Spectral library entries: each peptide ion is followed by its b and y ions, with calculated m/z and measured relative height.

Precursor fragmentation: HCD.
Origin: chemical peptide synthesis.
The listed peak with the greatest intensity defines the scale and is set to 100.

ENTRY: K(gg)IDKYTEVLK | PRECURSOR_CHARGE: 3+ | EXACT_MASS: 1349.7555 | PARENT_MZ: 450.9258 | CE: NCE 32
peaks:
MZ:147.113, h:100, annotation:y1
MZ:260.197, h:51, annotation:y2
MZ:356.229, h:14, annotation:b2
MZ:359.265, h:23, annotation:y3
MZ:440.761, h:16, annotation:y7++
MZ:488.308, h:40, annotation:y4
MZ:498.274, h:34, annotation:y8++
MZ:554.816, h:24, annotation:y9++
MZ:589.356, h:69, annotation:y5
MZ:752.419, h:57, annotation:y6
MZ:880.514, h:11, annotation:y7
MZ:995.541, h:31, annotation:y8

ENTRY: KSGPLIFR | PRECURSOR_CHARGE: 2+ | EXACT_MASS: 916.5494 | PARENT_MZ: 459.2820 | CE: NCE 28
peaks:
MZ:175.119, h:6, annotation:y1
MZ:216.134, h:10, annotation:b2
MZ:273.156, h:2, annotation:b3
MZ:322.187, h:6, annotation:y2
MZ:323.208, h:4, annotation:y5++
MZ:351.719, h:2, annotation:y6++
MZ:435.271, h:5, annotation:y3
MZ:483.293, h:1, annotation:b5
MZ:548.355, h:2, annotation:y4
MZ:596.377, h:2, annotation:b6
MZ:645.408, h:11, annotation:y5
MZ:702.430, h:46, annotation:y6
MZ:743.445, h:2, annotation:b7
MZ:789.462, h:100, annotation:y7

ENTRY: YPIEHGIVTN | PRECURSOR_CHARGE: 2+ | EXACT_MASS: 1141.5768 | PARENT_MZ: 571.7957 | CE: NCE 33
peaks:
MZ:133.061, h:86, annotation:y1
MZ:234.108, h:100, annotation:y2
MZ:261.123, h:10, annotation:b2
MZ:320.658, h:1, annotation:b5++
MZ:333.177, h:6, annotation:y3
MZ:349.169, h:10, annotation:b6++
MZ:374.207, h:4, annotation:b3
MZ:405.711, h:16, annotation:b7++
MZ:455.245, h:6, annotation:b8++
MZ:490.264, h:9, annotation:y9++
MZ:503.250, h:4, annotation:b4
MZ:505.769, h:3, annotation:b9++
MZ:640.309, h:10, annotation:b5
MZ:697.330, h:23, annotation:b6
MZ:769.384, h:2, annotation:y7
MZ:810.414, h:41, annotation:b7
MZ:882.468, h:6, annotation:y8
MZ:909.483, h:25, annotation:b8
MZ:979.521, h:6, annotation:y9
MZ:1010.531, h:3, annotation:b9

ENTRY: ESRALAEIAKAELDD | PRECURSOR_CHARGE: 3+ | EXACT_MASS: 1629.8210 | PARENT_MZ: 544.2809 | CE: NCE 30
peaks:
MZ:134.045, h:75, annotation:y1
MZ:249.072, h:44, annotation:y2
MZ:362.156, h:5, annotation:y3
MZ:373.183, h:4, annotation:b3
MZ:379.196, h:6, annotation:b7++
MZ:435.738, h:4, annotation:b8++
MZ:444.220, h:5, annotation:b4
MZ:535.304, h:4, annotation:b10++
MZ:557.304, h:33, annotation:b5
MZ:570.822, h:15, annotation:b11++
MZ:628.341, h:61, annotation:b6
MZ:635.344, h:33, annotation:b12++
MZ:690.330, h:17, annotation:y6
MZ:691.886, h:10, annotation:b13++
MZ:749.399, h:55, annotation:b14++
MZ:757.384, h:100, annotation:b7
MZ:761.368, h:44, annotation:y7
MZ:870.468, h:22, annotation:b8
MZ:874.452, h:16, annotation:y8
MZ:941.505, h:30, annotation:b9
MZ:1003.494, h:4, annotation:y9
MZ:1069.600, h:6, annotation:b10

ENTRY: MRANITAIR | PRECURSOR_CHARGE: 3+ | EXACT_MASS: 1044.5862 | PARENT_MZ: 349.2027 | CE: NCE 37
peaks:
MZ:175.119, h:100, annotation:y1
MZ:237.118, h:1, annotation:b4++
MZ:288.149, h:17, annotation:b2
MZ:288.203, h:21, annotation:y2
MZ:359.186, h:10, annotation:b3
MZ:359.240, h:58, annotation:y3
MZ:457.780, h:1, annotation:y8++
MZ:460.288, h:43, annotation:y4
MZ:473.229, h:87, annotation:b4
MZ:586.313, h:6, annotation:b5

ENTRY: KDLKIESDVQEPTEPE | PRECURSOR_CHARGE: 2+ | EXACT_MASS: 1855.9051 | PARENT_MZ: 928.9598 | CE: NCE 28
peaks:
MZ:148.060, h:4, annotation:y1
MZ:244.129, h:3, annotation:b2
MZ:245.113, h:100, annotation:y2
MZ:357.213, h:3, annotation:b3
MZ:374.156, h:3, annotation:y3
MZ:485.308, h:6, annotation:b4
MZ:572.256, h:32, annotation:y5
MZ:578.814, h:2, annotation:b10++
MZ:598.392, h:5, annotation:b5
MZ:643.335, h:7, annotation:b11++
MZ:691.862, h:3, annotation:b12++
MZ:701.299, h:4, annotation:y6
MZ:727.435, h:6, annotation:b6
MZ:742.386, h:5, annotation:b13++
MZ:806.907, h:27, annotation:b14++
MZ:807.399, h:13, annotation:y14++
MZ:814.467, h:2, annotation:b7
MZ:829.357, h:1, annotation:y7
MZ:855.433, h:3, annotation:b15++
MZ:1028.562, h:9, annotation:b9
MZ:1156.621, h:12, annotation:b10
MZ:1285.663, h:40, annotation:b11
MZ:1483.764, h:3, annotation:b13
MZ:1612.807, h:24, annotation:b14
MZ:1613.791, h:12, annotation:y14

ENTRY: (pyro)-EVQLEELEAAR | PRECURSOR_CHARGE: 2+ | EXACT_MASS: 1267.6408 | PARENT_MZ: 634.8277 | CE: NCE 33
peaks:
MZ:175.119, h:13, annotation:y1
MZ:211.108, h:16, annotation:b2
MZ:246.156, h:7, annotation:y2
MZ:317.193, h:20, annotation:y3
MZ:339.166, h:100, annotation:b3
MZ:446.236, h:23, annotation:y4
MZ:452.250, h:13, annotation:b4
MZ:559.320, h:31, annotation:y5
MZ:581.293, h:6, annotation:b5
MZ:688.362, h:49, annotation:y6
MZ:710.336, h:2, annotation:b6
MZ:817.405, h:60, annotation:y7
MZ:930.489, h:31, annotation:y8

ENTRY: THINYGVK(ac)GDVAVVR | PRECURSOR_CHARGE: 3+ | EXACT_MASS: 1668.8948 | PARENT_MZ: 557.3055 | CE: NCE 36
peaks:
MZ:175.119, h:15, annotation:y1
MZ:239.114, h:28, annotation:b2
MZ:274.187, h:8, annotation:y2
MZ:352.198, h:20, annotation:b3
MZ:373.256, h:12, annotation:y3
MZ:443.261, h:7, annotation:y8++
MZ:444.293, h:38, annotation:y4
MZ:466.241, h:18, annotation:b4
MZ:478.253, h:2, annotation:b8++
MZ:543.361, h:46, annotation:y5
MZ:629.304, h:13, annotation:b5
MZ:658.388, h:20, annotation:y6
MZ:686.326, h:25, annotation:b6
MZ:715.410, h:100, annotation:y7
MZ:716.401, h:14, annotation:y13++
MZ:785.394, h:24, annotation:b7
MZ:885.515, h:40, annotation:y8
MZ:984.584, h:2, annotation:y9
MZ:1127.548, h:3, annotation:b10

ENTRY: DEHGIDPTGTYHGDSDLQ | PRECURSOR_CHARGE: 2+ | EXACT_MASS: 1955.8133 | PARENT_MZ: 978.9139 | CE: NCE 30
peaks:
MZ:147.076, h:20, annotation:y1
MZ:260.160, h:9, annotation:y2
MZ:382.136, h:50, annotation:b3
MZ:439.157, h:62, annotation:b4
MZ:552.241, h:34, annotation:b5
MZ:634.268, h:7, annotation:y6
MZ:662.284, h:9, annotation:b12++
MZ:667.268, h:100, annotation:b6
MZ:748.308, h:9, annotation:b14++
MZ:771.327, h:21, annotation:y7
MZ:791.824, h:8, annotation:b15++
MZ:849.337, h:59, annotation:b16++
MZ:856.879, h:18, annotation:y16++
MZ:905.879, h:23, annotation:b17++
MZ:934.390, h:10, annotation:y8
MZ:1023.438, h:5, annotation:b10
MZ:1092.459, h:9, annotation:y10
MZ:1186.501, h:6, annotation:b11
MZ:1193.507, h:6, annotation:y11
MZ:1290.560, h:70, annotation:y12
MZ:1323.560, h:7, annotation:b12
MZ:1405.587, h:19, annotation:y13
MZ:1518.671, h:5, annotation:y14
MZ:1575.692, h:10, annotation:y15

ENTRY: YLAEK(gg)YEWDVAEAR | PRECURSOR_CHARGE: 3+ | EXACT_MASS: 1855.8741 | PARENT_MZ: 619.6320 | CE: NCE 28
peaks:
MZ:175.119, h:12, annotation:y1
MZ:246.156, h:32, annotation:y2
MZ:273.156, h:3, annotation:y5++
MZ:277.155, h:61, annotation:b2
MZ:348.192, h:12, annotation:b3
MZ:375.199, h:26, annotation:y3
MZ:423.709, h:5, annotation:y7++
MZ:446.236, h:100, annotation:y4
MZ:477.234, h:5, annotation:b4
MZ:488.230, h:2, annotation:y8++
MZ:506.243, h:2, annotation:b7++
MZ:545.304, h:68, annotation:y5
MZ:599.282, h:3, annotation:b8++
MZ:656.796, h:4, annotation:b9++
MZ:660.331, h:92, annotation:y6
MZ:690.831, h:37, annotation:y10++
MZ:706.330, h:1, annotation:b10++
MZ:719.372, h:10, annotation:b5
MZ:755.352, h:8, annotation:y11++
MZ:790.871, h:52, annotation:y12++
MZ:846.410, h:64, annotation:y7
MZ:847.413, h:30, annotation:y13++
MZ:882.436, h:7, annotation:b6
MZ:975.453, h:36, annotation:y8
MZ:1011.478, h:15, annotation:b7
MZ:1138.516, h:39, annotation:y9
MZ:1197.557, h:2, annotation:b8
MZ:1312.584, h:5, annotation:b9
MZ:1380.654, h:2, annotation:y10

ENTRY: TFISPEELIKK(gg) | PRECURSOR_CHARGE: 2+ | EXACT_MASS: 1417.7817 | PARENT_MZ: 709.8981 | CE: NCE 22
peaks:
MZ:249.123, h:61, annotation:b2
MZ:261.156, h:13, annotation:y1
MZ:362.207, h:32, annotation:b3
MZ:389.251, h:21, annotation:y2
MZ:449.239, h:37, annotation:b4
MZ:485.782, h:27, annotation:y7++
MZ:502.335, h:7, annotation:y3
MZ:529.298, h:21, annotation:y8++
MZ:546.292, h:2, annotation:b5
MZ:585.840, h:37, annotation:y9++
MZ:615.419, h:7, annotation:y4
MZ:659.374, h:4, annotation:y10++
MZ:675.335, h:3, annotation:b6
MZ:744.461, h:4, annotation:y5
MZ:804.377, h:3, annotation:b7
MZ:873.504, h:6, annotation:y6
MZ:917.461, h:5, annotation:b8
MZ:970.557, h:100, annotation:y7
MZ:1030.546, h:11, annotation:b9
MZ:1057.589, h:82, annotation:y8
MZ:1158.641, h:4, annotation:b10
MZ:1170.673, h:32, annotation:y9

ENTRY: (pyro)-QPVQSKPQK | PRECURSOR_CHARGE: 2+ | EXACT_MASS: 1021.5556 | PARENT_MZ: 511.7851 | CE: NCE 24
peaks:
MZ:147.113, h:48, annotation:y1
MZ:209.092, h:22, annotation:b2
MZ:275.171, h:5, annotation:y2
MZ:308.160, h:5, annotation:b3
MZ:358.208, h:46, annotation:y6++
MZ:372.224, h:100, annotation:y3
MZ:407.743, h:59, annotation:y7++
MZ:436.219, h:36, annotation:b4
MZ:500.319, h:43, annotation:y4
MZ:523.251, h:45, annotation:b5
MZ:587.351, h:100, annotation:y5
MZ:651.346, h:14, annotation:b6
MZ:715.410, h:31, annotation:y6
MZ:748.399, h:7, annotation:b7
MZ:814.478, h:10, annotation:y7
MZ:876.457, h:33, annotation:b8

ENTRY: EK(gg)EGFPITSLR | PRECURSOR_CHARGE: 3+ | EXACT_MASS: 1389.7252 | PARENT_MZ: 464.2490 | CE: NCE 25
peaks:
MZ:175.119, h:1, annotation:y1
MZ:238.645, h:2, annotation:y4++
MZ:288.203, h:2, annotation:y2
MZ:343.713, h:53, annotation:y6++
MZ:353.164, h:2, annotation:b5++
MZ:372.188, h:2, annotation:b2
MZ:375.235, h:12, annotation:y3
MZ:401.690, h:13, annotation:b6++
MZ:476.283, h:100, annotation:y4
MZ:501.230, h:1, annotation:b3
MZ:558.252, h:2, annotation:b4
MZ:589.367, h:24, annotation:y5
MZ:686.420, h:23, annotation:y6
MZ:705.320, h:37, annotation:b5
MZ:802.373, h:2, annotation:b6
MZ:915.457, h:2, annotation:b7

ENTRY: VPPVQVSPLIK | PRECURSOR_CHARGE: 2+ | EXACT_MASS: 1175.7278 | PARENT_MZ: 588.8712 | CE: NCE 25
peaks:
MZ:147.113, h:2, annotation:y1
MZ:197.128, h:21, annotation:b2
MZ:294.181, h:2, annotation:b3
MZ:393.250, h:2, annotation:b4
MZ:470.334, h:2, annotation:y4
MZ:490.811, h:13, annotation:y9++
MZ:521.308, h:2, annotation:b5
MZ:539.337, h:100, annotation:y10++
MZ:557.366, h:2, annotation:y5
MZ:620.377, h:1, annotation:b6
MZ:656.434, h:2, annotation:y6
MZ:784.493, h:4, annotation:y7
MZ:883.561, h:2, annotation:y8
MZ:980.614, h:44, annotation:y9